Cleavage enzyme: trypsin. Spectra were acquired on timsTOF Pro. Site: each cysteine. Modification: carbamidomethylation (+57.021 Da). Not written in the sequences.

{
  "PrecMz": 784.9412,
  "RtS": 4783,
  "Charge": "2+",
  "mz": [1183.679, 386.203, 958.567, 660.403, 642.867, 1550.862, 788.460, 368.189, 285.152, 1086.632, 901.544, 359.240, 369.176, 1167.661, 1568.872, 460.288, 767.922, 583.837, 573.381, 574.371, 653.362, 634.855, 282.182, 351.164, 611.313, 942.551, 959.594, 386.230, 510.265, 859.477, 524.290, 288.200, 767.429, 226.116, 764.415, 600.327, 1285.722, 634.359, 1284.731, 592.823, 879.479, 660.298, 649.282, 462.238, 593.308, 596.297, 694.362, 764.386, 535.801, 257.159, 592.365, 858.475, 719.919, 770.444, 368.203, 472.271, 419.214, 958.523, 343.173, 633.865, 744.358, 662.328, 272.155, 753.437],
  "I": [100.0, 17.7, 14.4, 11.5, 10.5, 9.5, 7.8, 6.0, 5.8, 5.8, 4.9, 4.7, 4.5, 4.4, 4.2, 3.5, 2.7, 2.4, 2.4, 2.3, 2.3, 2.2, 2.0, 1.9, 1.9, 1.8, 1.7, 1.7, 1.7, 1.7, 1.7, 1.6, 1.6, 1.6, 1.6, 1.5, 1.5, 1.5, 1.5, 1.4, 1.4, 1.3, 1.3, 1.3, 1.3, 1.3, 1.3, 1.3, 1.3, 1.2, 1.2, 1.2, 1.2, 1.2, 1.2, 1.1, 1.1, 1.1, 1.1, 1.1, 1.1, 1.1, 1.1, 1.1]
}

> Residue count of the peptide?
Residue count: 15.

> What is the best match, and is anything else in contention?
NGLTPQGLQSLTALR
Est. probability: 99%

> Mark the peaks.
288.200 -> y2, 359.240 -> y3, 460.288 -> y4, 660.403 -> y6, 788.460 -> y7, 901.544 -> y8, 958.567 -> y9, 1086.632 -> y10, 1183.679 -> y11, 1284.731 -> y12, 642.867 -> y12^2+, 285.152 -> b3, 386.203 -> b4, 611.313 -> b6, 770.444 -> y7-H2O, 583.837 -> y11-NH3^2+, 633.865 -> y12-H2O^2+, 634.359 -> y12-NH3^2+, 368.189 -> b4-H2O, 369.176 -> b4-NH3, 593.308 -> b6-H2O, 764.386 -> b8-NH3, 257.159 -> a3, 1568.872 -> parent, 634.855 -> y12-NH3^2+ isotope

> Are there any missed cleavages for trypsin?
There are none.

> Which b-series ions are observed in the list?
b3, b4 and b6.

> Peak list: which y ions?
y2, y3, y4, y6, y7, y8, y9, y10, y11 and y12.

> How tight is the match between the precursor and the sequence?
Using the theoretical m/z of 784.9414, one obtains an error of -0.2 ppm.